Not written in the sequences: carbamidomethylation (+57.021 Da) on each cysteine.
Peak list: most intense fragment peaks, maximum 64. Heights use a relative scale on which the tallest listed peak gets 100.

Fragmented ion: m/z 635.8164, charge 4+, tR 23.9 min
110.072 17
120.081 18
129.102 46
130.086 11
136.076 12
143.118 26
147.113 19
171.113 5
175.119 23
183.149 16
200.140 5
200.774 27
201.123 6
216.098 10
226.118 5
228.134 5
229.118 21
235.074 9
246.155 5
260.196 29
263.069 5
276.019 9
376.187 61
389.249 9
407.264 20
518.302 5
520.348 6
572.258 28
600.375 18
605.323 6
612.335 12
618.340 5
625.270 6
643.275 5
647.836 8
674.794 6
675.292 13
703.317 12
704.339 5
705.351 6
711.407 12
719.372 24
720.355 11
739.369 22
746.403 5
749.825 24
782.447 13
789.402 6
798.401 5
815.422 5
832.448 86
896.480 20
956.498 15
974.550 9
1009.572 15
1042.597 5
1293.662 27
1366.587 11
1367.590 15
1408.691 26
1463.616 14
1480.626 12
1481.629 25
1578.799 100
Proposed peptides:
#1 DGHNDKVNTNTSTNPIINSENKK | good, 90%
Modifications: none
Molecular formula: C103H170N34O41
Calculated mass: 2539.2263 Da
Error: +4.0 ppm
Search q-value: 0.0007
Precursor neutral mass: 2539.236 Da
Order not shown by the fragments: D1-N14, P15-I16, N21-K22
Explained peaks:
110.072 17 imm. H
120.081 18 none
129.102 46 y1-H2O
130.086 11 y1-NH3
136.076 12 none
143.118 26 none
147.113 19 y1
171.113 5 none
175.119 23 none
183.149 16 none
200.140 5 none
200.774 27 none
201.123 6 none
216.098 10 none
226.118 5 none
228.134 5 none
229.118 21 none
235.074 9 none
246.155 5 none
260.196 29 none
263.069 5 none
276.019 9 none
376.187 61 none
389.249 9 y3
407.264 20 none
518.302 5 y4
520.348 6 none
572.258 28 none
600.375 18 none
605.323 6 y5
612.335 12 none
618.340 5 none
625.270 6 none
643.275 5 none
647.836 8 none
674.794 6 none
675.292 13 none
703.317 12 none
704.339 5 none
705.351 6 none
711.407 12 none
719.372 24 y6
720.355 11 none
739.369 22 none
746.403 5 none
749.825 24 b14²⁺
782.447 13 none
789.402 6 none
798.401 5 none
815.422 5 y7-NH3
832.448 86 y7
896.480 20 none
956.498 15 none
974.550 9 none
1009.572 15 none
1042.597 5 y9
1293.662 27 none
1366.587 11 b13-H2O
1367.590 15 b13-NH3
1408.691 26 none
1463.616 14 none
1480.626 12 b14-H2O
1481.629 25 b14-NH3
1578.799 100 none

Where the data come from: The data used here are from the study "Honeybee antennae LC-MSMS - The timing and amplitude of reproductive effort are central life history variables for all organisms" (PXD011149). Source organism: Apis mellifera. Protein cleavage by trypsin. Note that the instrument was Q Exactive.